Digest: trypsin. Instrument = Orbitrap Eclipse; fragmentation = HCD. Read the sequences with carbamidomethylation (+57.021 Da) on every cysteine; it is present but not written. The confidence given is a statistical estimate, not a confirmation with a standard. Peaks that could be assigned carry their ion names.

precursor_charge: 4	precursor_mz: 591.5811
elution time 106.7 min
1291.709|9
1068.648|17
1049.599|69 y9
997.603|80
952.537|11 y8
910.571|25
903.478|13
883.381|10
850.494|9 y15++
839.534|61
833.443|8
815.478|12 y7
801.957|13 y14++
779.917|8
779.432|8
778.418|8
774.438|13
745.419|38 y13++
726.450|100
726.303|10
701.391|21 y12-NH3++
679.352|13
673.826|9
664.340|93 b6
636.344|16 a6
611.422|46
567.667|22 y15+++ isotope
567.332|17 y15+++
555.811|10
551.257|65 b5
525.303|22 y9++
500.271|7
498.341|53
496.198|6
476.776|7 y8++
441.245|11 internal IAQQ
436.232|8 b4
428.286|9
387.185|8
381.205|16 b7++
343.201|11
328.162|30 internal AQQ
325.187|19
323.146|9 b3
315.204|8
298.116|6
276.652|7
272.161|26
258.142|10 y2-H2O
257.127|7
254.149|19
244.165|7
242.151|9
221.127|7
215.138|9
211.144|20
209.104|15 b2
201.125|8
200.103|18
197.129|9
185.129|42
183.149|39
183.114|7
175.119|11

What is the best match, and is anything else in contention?
- AHNIDIPIAQQIPHIEALLEK (confidence 99%)

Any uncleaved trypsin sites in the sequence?
No missed cleavages.